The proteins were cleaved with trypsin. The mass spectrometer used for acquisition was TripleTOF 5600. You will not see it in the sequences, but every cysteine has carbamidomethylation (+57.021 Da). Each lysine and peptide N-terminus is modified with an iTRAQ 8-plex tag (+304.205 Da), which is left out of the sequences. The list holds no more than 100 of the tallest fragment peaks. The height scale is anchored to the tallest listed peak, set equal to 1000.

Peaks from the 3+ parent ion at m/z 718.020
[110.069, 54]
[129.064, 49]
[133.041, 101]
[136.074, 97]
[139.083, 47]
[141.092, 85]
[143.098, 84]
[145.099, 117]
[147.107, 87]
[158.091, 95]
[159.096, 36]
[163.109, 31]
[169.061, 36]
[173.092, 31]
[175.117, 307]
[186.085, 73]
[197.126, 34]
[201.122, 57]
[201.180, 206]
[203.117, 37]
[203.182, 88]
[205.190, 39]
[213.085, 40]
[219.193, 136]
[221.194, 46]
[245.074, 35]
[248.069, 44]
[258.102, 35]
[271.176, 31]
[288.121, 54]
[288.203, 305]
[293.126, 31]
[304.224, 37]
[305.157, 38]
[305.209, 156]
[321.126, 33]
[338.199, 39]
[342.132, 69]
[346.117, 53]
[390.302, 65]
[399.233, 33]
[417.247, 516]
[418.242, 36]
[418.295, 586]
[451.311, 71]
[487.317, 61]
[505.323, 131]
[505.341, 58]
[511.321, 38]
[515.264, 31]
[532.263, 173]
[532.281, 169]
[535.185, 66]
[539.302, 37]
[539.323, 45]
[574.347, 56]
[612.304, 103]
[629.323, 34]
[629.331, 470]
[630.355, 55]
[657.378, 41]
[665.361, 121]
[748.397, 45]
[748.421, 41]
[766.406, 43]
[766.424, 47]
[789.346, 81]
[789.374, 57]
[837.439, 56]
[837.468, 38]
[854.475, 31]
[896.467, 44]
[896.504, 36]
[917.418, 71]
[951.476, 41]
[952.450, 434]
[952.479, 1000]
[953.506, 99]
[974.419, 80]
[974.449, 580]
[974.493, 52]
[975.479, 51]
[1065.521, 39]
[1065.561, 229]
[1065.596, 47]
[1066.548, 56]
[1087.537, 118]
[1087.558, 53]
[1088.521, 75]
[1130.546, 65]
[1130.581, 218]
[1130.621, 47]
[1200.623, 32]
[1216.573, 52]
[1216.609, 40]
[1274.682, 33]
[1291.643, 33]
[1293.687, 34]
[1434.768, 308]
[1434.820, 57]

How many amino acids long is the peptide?
16 residues.

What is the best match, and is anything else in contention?
ISCTADIIGQCPN(deam)ELR
Confidence in the match: 99%

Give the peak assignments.
145.099 internal TA-CO; 158.091 y1-NH3; 173.092 internal TA; 175.117 y1; 213.085 internal PN(deam); 248.069 internal SC; 271.176 y2-NH3; 288.121 internal TAD; 288.203 y2; 342.132 internal PN(deam)E; 346.117 internal GQC; 390.302 a1; 399.233 y3-H2O; 417.247 y3; 418.295 b1; 487.317 b2-H2O; 505.323 b2; 532.281 y4; 612.304 y5-NH3; 629.323 y5; 665.361 b3; 748.397 b4-H2O; 766.406 b4; 789.346 y6; 837.439 b5; 917.418 y7; 952.479 b6; 974.449 y8; 1065.561 b7; 1087.537 y9; 1200.623 y10